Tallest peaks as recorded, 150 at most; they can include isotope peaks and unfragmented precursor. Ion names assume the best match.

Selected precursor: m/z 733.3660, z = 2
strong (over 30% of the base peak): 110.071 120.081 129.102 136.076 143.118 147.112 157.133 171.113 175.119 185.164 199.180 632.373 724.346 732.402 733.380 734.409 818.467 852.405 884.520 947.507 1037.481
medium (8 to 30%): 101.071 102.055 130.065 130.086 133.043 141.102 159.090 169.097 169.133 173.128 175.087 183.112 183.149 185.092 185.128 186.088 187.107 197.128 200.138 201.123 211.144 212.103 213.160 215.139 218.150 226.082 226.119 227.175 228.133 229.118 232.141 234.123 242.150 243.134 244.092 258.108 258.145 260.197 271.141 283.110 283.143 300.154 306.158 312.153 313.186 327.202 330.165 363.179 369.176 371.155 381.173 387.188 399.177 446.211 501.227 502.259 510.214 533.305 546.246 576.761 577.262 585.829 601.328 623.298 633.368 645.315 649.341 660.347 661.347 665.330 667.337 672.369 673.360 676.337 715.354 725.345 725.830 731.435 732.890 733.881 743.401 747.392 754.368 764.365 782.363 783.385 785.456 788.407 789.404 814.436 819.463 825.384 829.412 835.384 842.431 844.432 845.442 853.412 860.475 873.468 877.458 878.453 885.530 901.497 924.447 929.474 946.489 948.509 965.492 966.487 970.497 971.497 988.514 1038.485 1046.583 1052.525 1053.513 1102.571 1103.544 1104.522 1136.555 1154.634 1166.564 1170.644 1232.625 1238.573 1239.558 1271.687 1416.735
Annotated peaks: {"101.071": "immonium Q", "102.055": "immonium E", "143.118": "a2", "171.113": "b2", "175.119": "y1", "232.141": "y2", "300.154": "b3", "363.179": "y3", "501.227": "b5", "510.214": "y4", "623.298": "y5", "660.347": "y6-CH4SO", "661.347": "y6-CH4SO 13C", "724.346": "y6", "725.345": "y6 13C", "788.407": "y7-CH4SO", "789.404": "y7-CH4SO 13C", "835.384": "y7-NH3", "852.405": "y7", "853.412": "y7 13C", "965.492": "y8", "966.487": "y8 13C", "1052.525": "y9", "1102.571": "y10-CH4SO", "1103.544": "b10", "1166.564": "y10"}
Ranking: {"GLENSLQTLM[+15.9949]MGR": "85%"}
Modifications: oxidation on M10
Chemical formula: C59H104N18O21S2
Precursor error: +7.5 ppm
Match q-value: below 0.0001
Neutral mass: 1464.717 Da
Order not shown by the fragments: G1-L2
Likely co-fragmented peptide: NFHFVHPSADVESVVSGTIR (3+, m/z 733.37): b3 399.177, y5 533.305, b4 546.246, y6 632.373, b5 645.315, y7 731.435, y8 818.467, y9 947.507, y10 1046.583, y14 1416.735

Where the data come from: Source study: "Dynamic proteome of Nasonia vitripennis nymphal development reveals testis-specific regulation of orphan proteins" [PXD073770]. The sample comes from Nasonia vitripennis. The digestion used trypsin. The instrument used was Q Exactive HF.